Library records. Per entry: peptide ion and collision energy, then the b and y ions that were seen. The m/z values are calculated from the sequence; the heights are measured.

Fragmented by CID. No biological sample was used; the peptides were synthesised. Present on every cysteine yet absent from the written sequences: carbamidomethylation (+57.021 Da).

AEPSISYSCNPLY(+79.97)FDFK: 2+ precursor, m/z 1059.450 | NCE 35
385.172	10	b4
409.208	20	y3
498.256	20	b5
556.277	120	y4
585.288	100	b6
685.778	10	y10^2+
748.351	30	b7
799.306	80	y5
810.826	30	y12^2+
835.383	40	b8
867.368	30	y13^2+
912.390	50	y6
959.410	999	y15^2+
995.414	110	b9
1009.443	180	y7
1023.931	80	y16^2+
1109.457	60	b10
1123.486	80	y8
1206.510	20	b11
1283.517	40	y9
1319.594	50	b12
1370.549	160	y10
1533.612	100	y11
1562.623	110	b13
1620.644	180	y12
1709.692	30	b14
1733.728	10	y13
1824.719	40	b15
1971.787	20	b16

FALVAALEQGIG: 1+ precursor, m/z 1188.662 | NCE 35
573.340	20	b6
686.424	60	b7
687.367	10	y7
758.404	10	y8
815.466	100	b8
943.525	170	b9
970.557	10	y10
1000.546	430	b10
1113.630	999	b11

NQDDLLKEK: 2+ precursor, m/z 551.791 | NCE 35
243.109	180	b2
259.171	10	y4^2+
276.155	160	y2
358.136	90	b3
373.226	20	y6^2+
404.250	200	y3
430.740	60	y7^2+
473.163	140	b4
478.738	30	b8^2+
494.769	250	y8^2+
517.334	160	y4
586.247	60	b5
630.419	250	y5
699.331	120	b6
745.445	310	y6
827.426	40	b7
860.472	999	y7
956.468	170	b8
988.531	20	y8

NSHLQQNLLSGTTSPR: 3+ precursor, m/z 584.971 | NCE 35
175.119	20	y1
272.172	60	y2
281.153	10	y5^2+
353.180	30	y7^2+
354.675	20	b6^2+
359.204	220	y3
409.722	40	y8^2+
411.696	80	b7^2+
452.225	30	b4
460.251	190	y4
466.264	40	y9^2+
468.238	779	b8^2+
523.285	40	y10^2+
524.780	999	b9^2+
561.299	140	y5
568.296	629	b10^2+
580.284	30	b5
596.807	60	b11^2+
618.321	300	y6
647.331	180	b12^2+
651.344	20	y12^2+
697.855	120	b13^2+
705.353	460	y7
708.342	40	b6
741.371	170	b14^2+
776.416	50	y14^2+
789.897	20	b15^2+
818.437	170	y8
819.932	10	y15^2+
822.385	40	b7
935.469	120	b8
1048.553	50	b9

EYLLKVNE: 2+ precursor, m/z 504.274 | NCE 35
148.060	40	y1
245.137	60	y4^2+
262.103	240	y2
293.113	70	b2
358.221	120	y6^2+
361.172	170	y3
373.726	20	b6^2+
406.197	40	b3
489.267	999	y4
519.281	20	b4
602.351	290	y5
715.435	170	y6
746.445	10	b6
860.488	20	b7

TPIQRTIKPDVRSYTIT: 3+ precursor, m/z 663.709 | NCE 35
233.150	10	y2
312.192	20	b3
349.203	20	b6^2+
370.701	20	y6^2+
405.745	30	b7^2+
420.235	10	y7^2+
440.250	10	b4
469.793	220	b8^2+
497.261	10	y4
518.319	40	b9^2+
526.275	160	y9^2+
575.833	150	b10^2+
584.293	30	y5
590.322	220	y10^2+
596.352	30	b5
646.864	70	y11^2+
697.399	30	b6
703.417	20	b12^2+
740.394	80	y6
775.438	50	y13^2+
810.483	230	b7
828.465	80	b14^2+
839.462	400	y7
878.989	380	b15^2+
896.010	130	y15^2+
935.531	999	b16^2+
938.578	270	b8
944.536	70	y16^2+
954.489	30	y8
1051.542	370	y9
1150.658	60	b10
1179.637	20	y10

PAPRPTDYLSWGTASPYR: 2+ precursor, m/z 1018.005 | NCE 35
422.251	110	b4
435.235	30	y3
522.267	40	y4
593.304	30	y5
620.352	10	b6
694.352	20	y6
735.378	959	b7
751.373	70	y7
758.857	20	y13^2+
885.434	10	y15^2+
898.442	40	b8
933.960	230	y16^2+
937.453	60	y8
969.479	20	y17^2+
1011.526	30	b9
1024.485	50	y9
1098.558	10	b10
1137.569	50	y10
1284.637	50	b11
1300.632	999	y11
1341.659	20	b12
1415.659	30	y12
1442.706	10	b13
1513.743	30	b14
1516.707	10	y13
1600.775	30	b15
1613.759	180	y14
1860.891	20	b17

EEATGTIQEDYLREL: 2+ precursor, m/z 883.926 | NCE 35
330.130	10	b3
417.246	150	y3
431.177	10	b4
530.330	110	y4
589.246	20	b6
640.330	20	y10^2+
668.841	20	y11^2+
693.393	110	y5
702.330	50	b7
719.365	80	y12^2+
753.857	100	b13^2+
754.883	130	y13^2+
808.420	140	y6
818.378	999	b14^2+
819.404	190	y14^2+
830.389	40	b8
937.463	180	y7
959.432	20	b9
1065.521	350	y8
1074.459	30	b10
1178.605	140	y9
1237.522	20	b11
1279.653	40	y10
1336.674	110	y11
1350.606	40	b12
1437.722	40	y12
1506.707	30	b13
1508.759	30	y13

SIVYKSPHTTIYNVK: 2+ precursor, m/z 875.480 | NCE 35
300.192	120	b3
360.224	30	y3
463.255	90	b4
488.267	20	y8^2+
507.274	20	b9^2+
523.287	150	y4
557.798	10	b10^2+
580.309	30	y10^2+
591.350	70	b5
614.340	20	b11^2+
636.372	50	y5
644.356	140	y11^2+
678.382	320	b6
695.872	30	b12^2+
725.888	260	y12^2+
737.419	100	y6
752.893	120	b13^2+
775.435	290	b7
802.428	190	b14^2+
831.964	30	y14^2+
838.467	90	y7
912.494	40	b8
975.526	130	y8
1013.541	80	b9
1072.579	859	y9
1114.589	50	b10
1159.611	999	y10
1227.673	90	b11
1287.706	190	y11
1390.737	80	b12
1450.769	80	y12
1504.779	30	b13
1603.848	20	b14